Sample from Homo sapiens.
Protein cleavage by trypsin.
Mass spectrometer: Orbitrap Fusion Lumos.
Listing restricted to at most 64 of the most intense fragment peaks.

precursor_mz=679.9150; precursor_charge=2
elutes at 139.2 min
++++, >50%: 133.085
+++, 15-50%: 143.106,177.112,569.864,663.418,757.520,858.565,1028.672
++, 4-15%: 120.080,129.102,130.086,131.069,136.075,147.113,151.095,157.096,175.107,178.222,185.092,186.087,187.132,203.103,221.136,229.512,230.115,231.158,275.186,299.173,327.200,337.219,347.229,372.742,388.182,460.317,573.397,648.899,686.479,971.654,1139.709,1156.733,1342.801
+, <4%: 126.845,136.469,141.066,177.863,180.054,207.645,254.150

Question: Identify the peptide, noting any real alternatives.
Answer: TTQGLTALLLSLK
How sure: 0.99

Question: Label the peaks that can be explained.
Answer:
y1-H2O	129.102
y1-NH3	130.086
y1	147.113
a2	175.107
b2-H2O	185.092
int QG	186.087
b2	203.103
int TQ	230.115
int QGL	299.173
y3	347.229
b4	388.182
y4	460.317
y11-H2O++	569.864
y5	573.397
y6	686.479
y7	757.520
y8	858.565
y9	971.654
y10	1028.672
y11-NH3	1139.709
y11	1156.733

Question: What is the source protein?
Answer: Vacuolar protein sorting-associated protein 45 (VPS45, Q9NRW7), residues 158 to 170.